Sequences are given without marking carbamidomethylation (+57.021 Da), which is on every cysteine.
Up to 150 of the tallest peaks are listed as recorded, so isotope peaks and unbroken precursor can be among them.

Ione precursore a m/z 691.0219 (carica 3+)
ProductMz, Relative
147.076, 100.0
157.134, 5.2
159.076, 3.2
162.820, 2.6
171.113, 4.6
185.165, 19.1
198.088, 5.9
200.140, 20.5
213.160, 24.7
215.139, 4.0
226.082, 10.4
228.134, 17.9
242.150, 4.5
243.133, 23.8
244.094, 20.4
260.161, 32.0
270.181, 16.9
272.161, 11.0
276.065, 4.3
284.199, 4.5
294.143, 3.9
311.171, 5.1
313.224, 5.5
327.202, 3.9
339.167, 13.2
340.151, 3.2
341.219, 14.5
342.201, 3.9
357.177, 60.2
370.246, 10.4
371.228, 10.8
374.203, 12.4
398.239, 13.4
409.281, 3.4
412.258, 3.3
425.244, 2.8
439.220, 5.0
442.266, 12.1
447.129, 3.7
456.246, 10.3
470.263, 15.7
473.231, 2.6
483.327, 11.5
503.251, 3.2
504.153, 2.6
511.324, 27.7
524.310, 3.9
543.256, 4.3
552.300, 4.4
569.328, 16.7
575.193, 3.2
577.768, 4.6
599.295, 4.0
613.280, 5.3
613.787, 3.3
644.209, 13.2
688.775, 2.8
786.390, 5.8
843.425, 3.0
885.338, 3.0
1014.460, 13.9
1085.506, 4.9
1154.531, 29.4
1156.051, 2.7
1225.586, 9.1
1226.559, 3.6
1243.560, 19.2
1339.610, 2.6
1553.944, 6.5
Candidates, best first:
- IGVAGICN(+0.98)GGGGASALVIENLQ - 98%
Elemental formula: C87H147N25O31S
Protein: acetyl-CoA C-acetyltransferase (BJF96_g4310, A0A2J8ECN1)
Location: 379-400
Neutral mass: 2070.044 Da
Peak labels:
  147.076 y_1
  159.076 AS internal
  171.113 b_2
  185.165 LV-28 internal
  200.140 NL-28 internal
  213.160 LV internal
  226.082 EN-18 internal
  228.134 NL internal
  242.150 y_2-18
  243.133 y_2-17
  244.094 EN internal
  260.161 y_2
  270.181 b_3
  272.161 SAL internal
  276.065 CN(+0.98) internal
  284.199 ALV internal
  313.224 a_4
  341.219 b_4
  342.201 VIE internal
  357.177 y_3-17
  370.246 a_5
  371.228 SALV internal
  374.203 y_3
  398.239 b_5
  456.246 VIEN internal
  470.263 IENL internal
  483.327 a_6
  503.251 y_4
  511.324 b_6
  786.390 b_8
  1014.460 b_12
  1085.506 b_13
  1154.531 b_14-18
  1226.559 b_15-17
  1243.560 b_15

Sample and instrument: The biological source of the sample is Verticillium dahliae JR2. Experimental condition: strain: JR2; material: mycelium; medium: potato dextrose medium; time: 5 days growth; extract: GFP-Trap pull-down eluate. Digestion enzyme: trypsin. Instrument of acquisition: Q Exactive HF. The peak lists were processed by MaxQuant, which moves fragments of known charge to their 1+ m/z.